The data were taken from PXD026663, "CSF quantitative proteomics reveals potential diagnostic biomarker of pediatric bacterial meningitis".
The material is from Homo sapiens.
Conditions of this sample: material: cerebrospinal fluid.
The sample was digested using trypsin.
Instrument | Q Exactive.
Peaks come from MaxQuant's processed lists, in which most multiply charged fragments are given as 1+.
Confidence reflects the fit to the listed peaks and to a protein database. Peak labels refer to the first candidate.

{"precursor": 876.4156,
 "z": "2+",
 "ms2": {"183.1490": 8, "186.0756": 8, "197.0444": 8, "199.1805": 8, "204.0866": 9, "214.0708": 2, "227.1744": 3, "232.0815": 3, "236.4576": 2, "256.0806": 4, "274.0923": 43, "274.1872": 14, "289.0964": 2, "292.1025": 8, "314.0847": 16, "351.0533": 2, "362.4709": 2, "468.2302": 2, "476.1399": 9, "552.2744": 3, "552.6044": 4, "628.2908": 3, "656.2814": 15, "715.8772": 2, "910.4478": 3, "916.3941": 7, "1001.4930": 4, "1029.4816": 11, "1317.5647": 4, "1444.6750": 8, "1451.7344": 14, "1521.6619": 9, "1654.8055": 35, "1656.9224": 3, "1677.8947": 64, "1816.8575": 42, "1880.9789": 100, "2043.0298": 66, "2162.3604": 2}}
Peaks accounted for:
* 656.28 = b5
* 916.39 = b7 +PY
* 1029.48 = b8 +I
* 1317.56 = b10 +C[Carbamidomethyl]Q
* 1521.66 = b12 +FG
* 628.29 = a5
* 1001.49 = a8
Candidate: C[Carbamidomethyl]RDQ[Ammonia-loss]LPYIC[Carbamidomethyl]QFGIV
Reliability: 35%